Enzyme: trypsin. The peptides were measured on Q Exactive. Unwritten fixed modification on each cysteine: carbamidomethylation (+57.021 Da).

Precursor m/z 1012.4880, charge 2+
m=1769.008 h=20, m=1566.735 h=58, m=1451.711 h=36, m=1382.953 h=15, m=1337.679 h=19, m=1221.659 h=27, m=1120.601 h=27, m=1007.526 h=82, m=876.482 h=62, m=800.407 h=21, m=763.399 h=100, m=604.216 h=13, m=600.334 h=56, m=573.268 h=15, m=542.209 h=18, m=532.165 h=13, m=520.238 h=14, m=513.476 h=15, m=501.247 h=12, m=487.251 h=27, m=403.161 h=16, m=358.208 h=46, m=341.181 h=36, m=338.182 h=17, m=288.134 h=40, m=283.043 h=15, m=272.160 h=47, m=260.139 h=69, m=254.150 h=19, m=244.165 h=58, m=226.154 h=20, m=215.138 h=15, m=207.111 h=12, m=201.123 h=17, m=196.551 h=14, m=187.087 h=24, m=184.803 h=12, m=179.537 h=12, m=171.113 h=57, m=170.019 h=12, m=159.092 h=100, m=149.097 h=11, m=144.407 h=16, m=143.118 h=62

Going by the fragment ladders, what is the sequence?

The neutral mass of the precursor (m/z 1012.4880, 2+) is 2022.961 Da.

y ladder from the C-terminus, baseline water + proton = 19.018:
y2 244.165: +225.147 = a mass that would fit K + P
y3 358.208: +114.043 = N
y4 487.251: +129.043 = E
y5 600.334: +113.083 = L/I
y6 763.399: +163.065 = Y
y7 876.482: +113.083 = L/I
y8 1007.526: +131.044 = M
y9 1120.601: +113.075 = L/I
y10 1221.659: +101.058 = T
y12 1451.711: +230.052 = possibly D + D
y13 1566.735: +115.024 = D
Beyond the last y ion, up to the whole peptide (MH+): 457.23 = an unassigned stretch

b ions: N-terminus first, starting mass one proton (1.007):
b2 171.113: +170.106 = a mass that would fit A + V, or G + L/I
b3 272.160: +101.047 = T
b5 573.268: +301.108 = a mass that would fit D + W

Joining the ladders at b 272.160 and y 1566.735: 186.08 = W

Result: <gap 170.106>TWD<gap 230.052>TLMLYLEN<gap 225.147>, incomplete where a mass is shown. L stands for leucine or isoleucine, which have the same mass.

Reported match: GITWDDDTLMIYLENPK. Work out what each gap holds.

170.106 Da is GI, whose residues add up to 170.106.
230.052 Da is DD, whose residues add up to 230.054.
225.147 Da is PK, whose residues add up to 225.148.
The whole peptide comes to 2022.961 Da, against 2022.961 measured.

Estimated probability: 99%
Labelled peaks: a2 143.118 | imm W 159.092 | b2 171.113 | int. IT 215.138 | y2-H2O 226.154 | y2 244.165 | b3-H2O 254.150 | int. TW-CO 260.139 | b3 272.160 | int. TW 288.134 | y3-NH3 341.181 | y3 358.208 | int. TWD 403.161 | y4 487.251 | int. YLEN 520.238 | int. WDDD 532.165 | b5 573.268 | y5 600.334 | y6 763.399 | y7 876.482 | y8 1007.526 | y9 1120.601 | y10 1221.659 | y12 1451.711 | y13 1566.735